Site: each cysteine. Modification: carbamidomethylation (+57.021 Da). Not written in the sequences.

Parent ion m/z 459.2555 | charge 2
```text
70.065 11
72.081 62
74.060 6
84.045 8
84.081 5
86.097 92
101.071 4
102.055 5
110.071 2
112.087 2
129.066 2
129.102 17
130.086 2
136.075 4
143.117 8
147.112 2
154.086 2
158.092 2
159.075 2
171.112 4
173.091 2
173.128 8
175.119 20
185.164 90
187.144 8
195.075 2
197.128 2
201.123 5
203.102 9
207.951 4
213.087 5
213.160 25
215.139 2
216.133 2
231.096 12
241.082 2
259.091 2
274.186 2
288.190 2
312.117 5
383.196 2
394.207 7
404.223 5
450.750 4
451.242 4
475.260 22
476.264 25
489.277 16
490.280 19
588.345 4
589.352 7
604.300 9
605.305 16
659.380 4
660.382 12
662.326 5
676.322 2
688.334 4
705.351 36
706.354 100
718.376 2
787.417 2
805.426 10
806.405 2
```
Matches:
1. LVTEATQR - 99%
Monoisotopic mass: 916.4978 Da | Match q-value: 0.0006 | Source protein: M protein (RAM_35370, A0A9R0P3K4) | Protein's organism: Amycolatopsis mediterranei | Observed mass: 916.496 Da
Matched peaks: imm. V 72.081; imm. T 74.060; imm. E-18 84.045; imm. L/I 86.097; imm. Q 101.071; imm. E 102.055; imm. R-17 112.087; y1-17 158.092; internal-AT 173.091; internal-VT-28 173.128; y1 175.119; a2 185.164; internal-VT 201.123; internal-TE-28 203.102; internal-TE-18 213.087; b2 213.160; internal-TE 231.096; y3 404.223; y4 475.260; y5 604.300; y6 705.351

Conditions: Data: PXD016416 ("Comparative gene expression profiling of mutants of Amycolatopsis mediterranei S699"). The sample analysed here came from Amycolatopsis mediterranei S699. Experimental condition: material: cells. Protease: trypsin. Recorded on Q Exactive.